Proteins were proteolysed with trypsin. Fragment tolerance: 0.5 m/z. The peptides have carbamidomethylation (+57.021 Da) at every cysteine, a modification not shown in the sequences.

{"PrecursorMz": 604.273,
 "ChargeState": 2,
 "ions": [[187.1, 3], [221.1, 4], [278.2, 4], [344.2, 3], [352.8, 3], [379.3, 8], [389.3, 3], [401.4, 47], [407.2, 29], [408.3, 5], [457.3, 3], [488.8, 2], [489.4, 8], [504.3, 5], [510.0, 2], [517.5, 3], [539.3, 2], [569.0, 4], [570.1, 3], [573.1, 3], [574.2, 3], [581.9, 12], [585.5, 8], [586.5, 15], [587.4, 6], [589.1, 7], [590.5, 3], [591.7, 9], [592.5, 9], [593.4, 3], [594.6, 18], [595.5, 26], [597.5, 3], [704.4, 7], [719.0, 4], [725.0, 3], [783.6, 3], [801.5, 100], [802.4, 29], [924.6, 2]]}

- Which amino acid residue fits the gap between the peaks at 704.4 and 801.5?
  The observed gap, 97.1, agrees with the residue mass of proline (P), 97.1.

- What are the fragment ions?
  704.4 -> y6, 352.8 -> y6++, 801.5 -> y7, 401.4 -> y7++, 221.1 -> b2, 278.2 -> b3, 407.2 -> b4, 504.3 -> b5, 783.6 -> y7-H2O, 389.3 -> b4-H2O, 379.3 -> a4, 595.5 -> precursor-H2O++, 408.3 -> b4 isotope, 802.4 -> y7 isotope

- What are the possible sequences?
  GYGEPPPYDGR [confident]

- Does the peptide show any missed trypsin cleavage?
  No site was missed.

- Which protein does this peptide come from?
  Uncharacterized protein (A0A8W8JT75), residues 175 to 185; the same sequence is also encoded elsewhere (other genes: 1).